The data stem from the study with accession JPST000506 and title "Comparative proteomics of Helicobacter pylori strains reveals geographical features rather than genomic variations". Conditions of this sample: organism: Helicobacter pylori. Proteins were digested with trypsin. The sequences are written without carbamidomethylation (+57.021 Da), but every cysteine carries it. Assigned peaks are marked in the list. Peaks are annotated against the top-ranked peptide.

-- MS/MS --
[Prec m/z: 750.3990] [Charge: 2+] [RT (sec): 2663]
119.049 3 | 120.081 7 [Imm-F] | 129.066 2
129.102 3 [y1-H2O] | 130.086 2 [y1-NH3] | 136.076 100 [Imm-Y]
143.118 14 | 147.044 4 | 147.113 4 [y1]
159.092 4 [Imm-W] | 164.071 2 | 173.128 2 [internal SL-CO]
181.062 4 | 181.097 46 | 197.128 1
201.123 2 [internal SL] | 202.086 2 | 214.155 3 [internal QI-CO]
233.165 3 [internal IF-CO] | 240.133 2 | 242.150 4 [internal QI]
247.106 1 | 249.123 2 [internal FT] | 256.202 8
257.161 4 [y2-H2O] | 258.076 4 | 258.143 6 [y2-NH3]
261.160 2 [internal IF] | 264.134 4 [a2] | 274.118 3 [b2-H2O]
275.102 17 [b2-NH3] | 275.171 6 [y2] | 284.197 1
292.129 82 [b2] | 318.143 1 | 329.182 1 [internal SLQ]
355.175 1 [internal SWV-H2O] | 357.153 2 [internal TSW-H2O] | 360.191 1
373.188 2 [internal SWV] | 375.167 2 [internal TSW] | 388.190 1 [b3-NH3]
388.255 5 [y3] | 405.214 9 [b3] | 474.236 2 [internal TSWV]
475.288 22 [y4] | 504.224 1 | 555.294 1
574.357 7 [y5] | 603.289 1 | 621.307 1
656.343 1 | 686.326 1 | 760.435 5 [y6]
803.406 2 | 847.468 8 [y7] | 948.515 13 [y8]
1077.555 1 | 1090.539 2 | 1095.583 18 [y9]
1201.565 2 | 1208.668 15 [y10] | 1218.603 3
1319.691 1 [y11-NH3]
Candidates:
1. YQIFTSWVSLQK (confidence 99%)
Modifications: none; Chemical formula: C72H106N16O19; Calculated mass: 1498.7820 Da; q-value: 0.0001; Taxon: Helicobacter pylori; Order not shown by the fragments: Y1-Q2